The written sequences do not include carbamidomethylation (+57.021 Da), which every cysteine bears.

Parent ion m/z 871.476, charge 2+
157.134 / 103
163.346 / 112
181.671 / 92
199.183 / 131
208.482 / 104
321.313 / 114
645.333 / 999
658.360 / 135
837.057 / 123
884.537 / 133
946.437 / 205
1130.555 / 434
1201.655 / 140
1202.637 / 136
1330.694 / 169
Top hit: ILNAETESIIGGAANIR
Probability correct: 90%
Formula: C74H128N22O26; Calculated monoisotopic mass: 1740.9370 Da; Backbone bonds with an ion: 4 of 16; Precursor neutral mass: 1740.937 Da; Stretches of unproven order: I1-A4, T6-S8, G11-R17
Peaks accounted for: a2 = 199.183 | y7 = 658.360 | y9 = 884.537 | y12 = 1201.655 | y13 = 1330.694

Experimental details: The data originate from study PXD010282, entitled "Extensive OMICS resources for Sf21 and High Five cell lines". Organisms in this study: Spodoptera frugiperda and Trichoplusia ni. Enzyme: trypsin. Charge deconvolution was applied to those fragments whose charge was readable.